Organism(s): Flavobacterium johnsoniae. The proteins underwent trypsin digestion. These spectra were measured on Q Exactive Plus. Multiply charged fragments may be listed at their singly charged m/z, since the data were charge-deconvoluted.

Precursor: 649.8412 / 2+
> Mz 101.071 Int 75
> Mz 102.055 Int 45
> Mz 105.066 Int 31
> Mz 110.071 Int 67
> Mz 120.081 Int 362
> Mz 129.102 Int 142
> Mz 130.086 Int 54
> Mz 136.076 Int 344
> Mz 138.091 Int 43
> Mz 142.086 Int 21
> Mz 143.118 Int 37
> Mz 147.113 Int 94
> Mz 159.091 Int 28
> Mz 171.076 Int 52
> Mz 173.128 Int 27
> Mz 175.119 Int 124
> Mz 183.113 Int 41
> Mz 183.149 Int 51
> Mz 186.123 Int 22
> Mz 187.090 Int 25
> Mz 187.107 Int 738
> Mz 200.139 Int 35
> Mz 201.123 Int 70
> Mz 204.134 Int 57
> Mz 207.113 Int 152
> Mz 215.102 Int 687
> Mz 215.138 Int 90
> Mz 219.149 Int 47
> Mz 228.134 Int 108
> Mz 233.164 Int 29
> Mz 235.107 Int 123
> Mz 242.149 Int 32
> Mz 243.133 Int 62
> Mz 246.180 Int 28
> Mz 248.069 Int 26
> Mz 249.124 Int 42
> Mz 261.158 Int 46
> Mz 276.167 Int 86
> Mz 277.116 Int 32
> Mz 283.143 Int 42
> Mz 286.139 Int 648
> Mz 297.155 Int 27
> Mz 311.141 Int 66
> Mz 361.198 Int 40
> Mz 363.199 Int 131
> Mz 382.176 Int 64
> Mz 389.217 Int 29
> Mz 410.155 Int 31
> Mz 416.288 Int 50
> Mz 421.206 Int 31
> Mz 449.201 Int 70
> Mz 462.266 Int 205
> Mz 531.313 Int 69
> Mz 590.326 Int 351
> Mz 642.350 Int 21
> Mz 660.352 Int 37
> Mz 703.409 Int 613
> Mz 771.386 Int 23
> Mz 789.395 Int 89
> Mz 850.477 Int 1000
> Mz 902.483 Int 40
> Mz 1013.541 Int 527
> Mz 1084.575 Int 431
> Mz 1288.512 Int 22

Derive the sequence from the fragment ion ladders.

Precursor (2+) at m/z 649.8412: neutral mass 1297.668 Da.

For the y series, read from the C-terminus and start from water plus a proton (19.018):
y1 175.119: +156.101 = R
y2 276.167: +101.048 = T
y3 363.199: +87.032 = S
y4 462.266: +99.067 = V
y5 590.326: +128.060 = Q
y6 703.409: +113.083 = L/I
y7 850.477: +147.068 = F
y8 1013.541: +163.064 = Y
y9 1084.575: +71.034 = A
Interval from the last y ion to the full peptide (MH+): 214.10 = a gap (could be D + V, in either order)

b series | from N-terminus | start H+ (1.007):
b2 215.102: +214.095 = a gap (could be D + V, in either order)
b3 286.139: +71.037 = A
b4 449.201: +163.062 = Y

The steps fix {214.095}AYFLQVSTR, where a mass stands for residues that they leave open. Each L may be isoleucine.

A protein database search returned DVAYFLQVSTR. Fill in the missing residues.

DV weighs 214.095, for the gap of 214.095.
The peptide's calculated mass is 1297.667 Da.

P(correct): 99%
Peak labels: 101.071 imm Q, 120.081 imm F, 136.076 imm Y, 175.119 y1, 187.107 a2, 200.139 internal QV-CO, 207.113 internal AY-CO, 215.102 b2, 228.134 internal QV, 233.164 internal FL-CO, 235.107 internal AY, 242.149 internal LQ, 261.158 internal FL, 276.167 y2, 283.143 internal YF-CO, 286.139 b3, 311.141 internal YF, 363.199 y3, 382.176 internal AYF, 389.217 internal FLQ, 421.206 a4, 449.201 b4, 462.266 y4, 590.326 y5, 703.409 y6, 850.477 y7, 1013.541 y8, 1084.575 y9